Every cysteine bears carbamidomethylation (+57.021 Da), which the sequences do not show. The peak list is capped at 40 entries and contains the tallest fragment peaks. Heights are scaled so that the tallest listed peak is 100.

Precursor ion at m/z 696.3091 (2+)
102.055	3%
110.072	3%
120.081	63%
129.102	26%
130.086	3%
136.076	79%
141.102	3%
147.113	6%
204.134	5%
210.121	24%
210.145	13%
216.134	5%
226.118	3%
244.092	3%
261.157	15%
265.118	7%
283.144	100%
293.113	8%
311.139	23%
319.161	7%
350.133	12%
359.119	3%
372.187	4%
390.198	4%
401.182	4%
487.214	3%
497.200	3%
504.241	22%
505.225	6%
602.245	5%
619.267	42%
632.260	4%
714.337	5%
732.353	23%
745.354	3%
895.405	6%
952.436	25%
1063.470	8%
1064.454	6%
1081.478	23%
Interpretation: FYEGYIN(deam)NENK [70%]; FYEGYINN(deam)ENK [30%]
Labelled peaks for the first candidate:
283.14,a2
136.08,imm. Y
120.08,imm. F
619.27,y5
129.10,y1-H2O
952.44,y8
311.14,b2
732.35,y6
1081.48,y9
504.24,y4
261.16,y2
350.13,int(YEG)
1063.47,y9-H2O
293.11,int(YE)
265.12,int(YE-CO)
147.11,y1
1064.45,y9-NH3
602.25,y5-NH3
714.34,y6-H2O
372.19,y3-H2O
390.20,y3
487.21,y4-NH3
102.06,imm. E
497.20,b4
130.09,y1-NH3
359.12,int(N(deam)NE)
244.09,int(NE)

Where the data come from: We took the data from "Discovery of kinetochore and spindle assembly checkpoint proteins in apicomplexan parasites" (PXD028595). Derived from Plasmodium berghei anka. Experimental condition: strain: ANKA; extract: immunoprecipitation (on-bead digest). The mass spectrometer was Q Exactive HF.